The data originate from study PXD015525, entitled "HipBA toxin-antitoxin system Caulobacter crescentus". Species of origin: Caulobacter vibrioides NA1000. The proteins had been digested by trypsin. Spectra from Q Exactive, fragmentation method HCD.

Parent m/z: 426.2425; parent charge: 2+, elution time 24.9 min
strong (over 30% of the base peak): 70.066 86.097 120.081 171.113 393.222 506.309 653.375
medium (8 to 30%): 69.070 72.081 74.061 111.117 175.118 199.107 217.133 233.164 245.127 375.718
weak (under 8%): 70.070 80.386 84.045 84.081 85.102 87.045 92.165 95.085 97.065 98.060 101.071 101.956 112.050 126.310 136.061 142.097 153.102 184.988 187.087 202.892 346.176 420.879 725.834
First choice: TPFIAFR (0.98)
Monoisotopic mass: 850.4701 Da
Precursor error: +0.4 ppm
Bonds covered: 5 of 6
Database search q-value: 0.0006
Peak labels:
175.118 → y1
393.222 → y3
506.309 → y4
653.375 → y5
375.718 → y6^2
199.107 → b2
346.176 → b3
74.061 → a1
171.113 → a2
217.133 → internal-PF-CO
245.127 → internal-PF
70.066 → P immonium
86.097 → L/I immonium
120.081 → F immonium